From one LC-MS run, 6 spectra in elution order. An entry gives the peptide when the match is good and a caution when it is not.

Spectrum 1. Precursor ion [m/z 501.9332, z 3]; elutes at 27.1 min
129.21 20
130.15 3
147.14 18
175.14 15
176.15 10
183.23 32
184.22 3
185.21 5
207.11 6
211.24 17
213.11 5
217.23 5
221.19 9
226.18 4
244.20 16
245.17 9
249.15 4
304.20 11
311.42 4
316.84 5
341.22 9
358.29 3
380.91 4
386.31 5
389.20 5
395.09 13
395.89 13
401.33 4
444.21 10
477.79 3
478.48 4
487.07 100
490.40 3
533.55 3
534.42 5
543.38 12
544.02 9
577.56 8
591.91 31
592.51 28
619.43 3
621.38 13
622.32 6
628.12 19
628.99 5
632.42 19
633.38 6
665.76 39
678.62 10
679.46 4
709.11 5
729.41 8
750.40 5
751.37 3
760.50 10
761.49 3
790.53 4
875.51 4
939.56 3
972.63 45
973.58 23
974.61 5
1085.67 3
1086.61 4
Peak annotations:
147.14	y_1 +K
244.20	y_2 +P
632.42	y_5 +PYQ
316.84	y_5++
760.50	y_6 +K
380.91	y_6++
875.51	y_7 +D
972.63	y_8 +P
487.07	y_8++
1085.67	y_9 +L
543.38	y_9++
591.91	y_10++ +P
395.09	y_10+++
665.76	y_11++ +F
444.21	y_11+++
709.11	y_12++ +S
175.14	b_2 +SS
129.21	y_1-H2O
226.18	y_2-H2O
304.20	b_3-H2O
401.33	b_4-H2O
633.38	y_5 M+1
761.49	y_6 M+1
973.58	y_8 M+1
Sequence: SSFPLPDKPYQPK
Estimated probability: 0.99

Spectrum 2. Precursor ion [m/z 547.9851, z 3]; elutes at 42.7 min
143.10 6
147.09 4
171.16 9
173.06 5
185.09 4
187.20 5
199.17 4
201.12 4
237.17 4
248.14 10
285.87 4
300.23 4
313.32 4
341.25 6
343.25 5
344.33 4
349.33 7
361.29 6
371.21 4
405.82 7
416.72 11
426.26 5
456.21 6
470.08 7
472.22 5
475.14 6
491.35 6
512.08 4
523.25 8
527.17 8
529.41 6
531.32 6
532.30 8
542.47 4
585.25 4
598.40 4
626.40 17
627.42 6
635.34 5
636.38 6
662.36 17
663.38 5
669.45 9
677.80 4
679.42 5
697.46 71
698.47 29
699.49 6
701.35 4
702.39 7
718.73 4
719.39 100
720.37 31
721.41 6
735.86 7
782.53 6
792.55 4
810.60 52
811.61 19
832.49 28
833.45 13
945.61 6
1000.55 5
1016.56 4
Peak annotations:
147.09	y_1 +K
248.14	y_2 +T
361.29	y_3 +L
662.36	y_6 +N(deam)GE
719.39	y_7 +G
832.49	y_8 +L
416.72	y_8++
945.61	y_9 +I
1016.56	y_10 +A
626.40	b_6
697.46	b_7 +A
810.60	b_8 +I
405.82	b_8++
343.25	y_3-H2O
529.41	y_5-H2O
702.39	y_7-NH3
679.42	b_7-H2O
792.55	b_8-H2O
669.45	a_7
627.42	b_6 M+1
663.38	y_6 M+1
698.47	b_7 M+1
720.37	y_7 M+1
811.61	b_8 M+1
833.45	y_8 M+1
Sequence: KIIDGVAILGN(deam)GELTK
Estimated probability: 0.90

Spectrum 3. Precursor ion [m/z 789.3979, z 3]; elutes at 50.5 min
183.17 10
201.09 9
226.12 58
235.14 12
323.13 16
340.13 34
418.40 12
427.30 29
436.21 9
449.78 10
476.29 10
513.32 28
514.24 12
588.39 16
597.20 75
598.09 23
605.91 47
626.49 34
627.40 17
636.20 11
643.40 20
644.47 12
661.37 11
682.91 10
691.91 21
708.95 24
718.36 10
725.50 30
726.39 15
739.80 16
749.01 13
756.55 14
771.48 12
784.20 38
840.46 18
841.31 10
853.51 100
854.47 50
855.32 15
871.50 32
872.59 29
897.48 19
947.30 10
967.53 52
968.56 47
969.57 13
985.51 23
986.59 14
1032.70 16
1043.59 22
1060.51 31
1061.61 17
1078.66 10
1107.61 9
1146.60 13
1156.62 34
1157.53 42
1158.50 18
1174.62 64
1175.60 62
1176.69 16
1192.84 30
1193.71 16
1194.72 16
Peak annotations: no ion series assigned
Sequence: no confident match

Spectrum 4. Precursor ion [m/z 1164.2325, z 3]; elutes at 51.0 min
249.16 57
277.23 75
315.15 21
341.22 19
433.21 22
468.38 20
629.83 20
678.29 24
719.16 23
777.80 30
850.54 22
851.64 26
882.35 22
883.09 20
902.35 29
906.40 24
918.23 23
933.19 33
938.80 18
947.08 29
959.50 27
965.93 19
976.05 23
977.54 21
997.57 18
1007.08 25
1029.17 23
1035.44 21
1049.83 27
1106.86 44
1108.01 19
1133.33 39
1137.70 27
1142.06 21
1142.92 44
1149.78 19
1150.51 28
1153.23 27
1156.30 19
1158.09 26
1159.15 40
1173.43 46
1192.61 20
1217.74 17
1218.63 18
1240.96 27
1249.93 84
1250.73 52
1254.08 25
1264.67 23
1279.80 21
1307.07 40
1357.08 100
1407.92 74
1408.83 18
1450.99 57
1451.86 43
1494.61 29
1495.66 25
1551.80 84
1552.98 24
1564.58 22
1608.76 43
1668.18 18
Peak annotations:
850.54	y_7
1149.78	y_10 +DAI
883.09	y_16++
1049.83	y_19++ +ADM(ox)
1106.86	y_20++ +N
1142.06	y_21++ +A
1192.61	y_22++ +T
1249.93	y_23++ +N
1357.08	y_25++ +TI
938.80	y_26+++ +T
1450.99	y_27++ +S
1494.61	y_28++ +S
277.23	b_2 +YL
678.29	b_6
1279.80	b_12
1264.67	b_24++
1608.76	b_30++
249.16	a_2
Sequence: YLLNSSTTINTANADM(ox)NSDN(deam)AIDAIDYALLKK
Estimated probability: 0.30
Other contenders: YLLNSSTTINTANADM(ox)N(deam)SDNAIDAIDYALLKK [0.25]; YLLNSSTTINTAN(deam)ADM(ox)NSDNAIDAIDYALLKK [0.15]

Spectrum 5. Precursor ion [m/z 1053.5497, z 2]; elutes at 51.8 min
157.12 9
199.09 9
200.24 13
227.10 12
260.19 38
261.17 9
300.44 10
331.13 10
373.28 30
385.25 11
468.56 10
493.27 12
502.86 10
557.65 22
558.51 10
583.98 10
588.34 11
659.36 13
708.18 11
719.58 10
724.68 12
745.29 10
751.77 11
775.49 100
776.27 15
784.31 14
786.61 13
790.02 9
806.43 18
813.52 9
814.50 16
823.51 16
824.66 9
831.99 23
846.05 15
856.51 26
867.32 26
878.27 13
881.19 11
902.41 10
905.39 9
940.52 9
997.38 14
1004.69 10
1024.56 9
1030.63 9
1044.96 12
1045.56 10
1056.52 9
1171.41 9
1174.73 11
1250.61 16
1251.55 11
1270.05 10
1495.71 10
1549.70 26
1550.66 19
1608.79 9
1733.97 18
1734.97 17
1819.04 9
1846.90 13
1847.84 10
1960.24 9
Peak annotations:
260.19	y_2 +LK
373.28	y_3 +I
856.51	y_8
940.52	y_18++
227.10	b_2 +LL
806.43	b_8
1250.61	b_12
1549.70	b_15 +AID
1846.90	b_18 +LAI
199.09	a_2
1251.55	b_12 M+1
1550.66	b_15 M+1
1847.84	b_18 M+1
Sequence: LLGDVNGDETVDAIDLAILK, carrying a sodium ion in place of a proton (+21.982 Da) at an undetermined site
Estimated probability: 0.90

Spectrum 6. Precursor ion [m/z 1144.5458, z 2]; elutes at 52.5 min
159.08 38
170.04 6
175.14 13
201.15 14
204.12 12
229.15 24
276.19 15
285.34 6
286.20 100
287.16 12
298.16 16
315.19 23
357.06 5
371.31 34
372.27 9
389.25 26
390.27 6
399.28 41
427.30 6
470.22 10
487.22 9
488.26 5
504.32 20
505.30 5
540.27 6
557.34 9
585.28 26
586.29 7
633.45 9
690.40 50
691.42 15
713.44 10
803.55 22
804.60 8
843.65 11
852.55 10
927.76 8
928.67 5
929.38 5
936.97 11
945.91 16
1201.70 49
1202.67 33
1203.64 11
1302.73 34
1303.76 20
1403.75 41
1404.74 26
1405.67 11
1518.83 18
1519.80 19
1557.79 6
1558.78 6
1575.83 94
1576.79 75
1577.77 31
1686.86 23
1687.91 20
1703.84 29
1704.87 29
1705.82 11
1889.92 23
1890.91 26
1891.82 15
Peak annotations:
175.14	y_1 +R
276.19	y_2 +T
389.25	y_3 +L
504.32	y_4 +D
633.45	y_5 +E
690.40	y_6 +G
803.55	y_7 +L
1201.70	y_11
1302.73	y_12 +T
1403.75	y_13 +T
1518.83	y_14 +D
1575.83	y_15 +G
1703.84	y_16 +Q
852.55	y_16++
1889.92	y_17 +W
229.15	b_2 +DL
286.20	b_3 +G
399.28	b_4 +I
585.28	b_5 +W
713.44	b_6 +Q
487.22	y_4-NH3
1557.79	y_15-H2O
1686.86	y_16-NH3
843.65	y_16-H2O++
201.15	a_2
557.34	a_5
371.31	a_4 or y_3-H2O
159.08	imm(W)
390.27	y_3 M+1
505.30	y_4 M+1
586.29	b_5 M+1
691.42	y_6 M+1
804.60	y_7 M+1
1202.67	y_11 M+1
1303.76	y_12 M+1
1404.74	y_13 M+1
1519.80	y_14 M+1
1576.79	y_15 M+1
1687.91	y_16-NH3 M+1
1704.87	y_16 M+1
1890.91	y_17 M+1
Sequence: DLGIWQGDTTGD(-h2o)LMLGEDLTR
Estimated probability: 0.85

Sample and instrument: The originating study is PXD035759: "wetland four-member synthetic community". A four-species synthetic wetland community (cellulolytic fermenter, sulfate reducer, hydrogenotrophic and acetoclastic methanogens) was grown on cellulose for 7 days, with or without daily sulfate addition, to study cross-feeding and the response to sulfate intrusion. Cell pellets lysed in SDS/DTT buffer at 60 °C, TCA/acetone precipitation, filter-aided sample preparation with Trypsin/LysC digestion; 2D-LC-MS/MS, label-free, on an Orbitrap instrument. Recorded for this sample: organism: Ruminiclostridium cellulolyticum + Desulfovibrio vulgaris + Methanospirillum hungatei + Methanosaeta concilii; strain: H10 + Hildenborough + JF-1 + GP6; material: cells (quad-culture cell pellet); medium: modified VM medium with 10 g/L cellulose. The enzyme used for digestion was trypsin. Instrument: LTQ Orbitrap Elite (fragmentation by HCD). Low-resolution MS/MS; allow 0.5 m/z on fragment masses.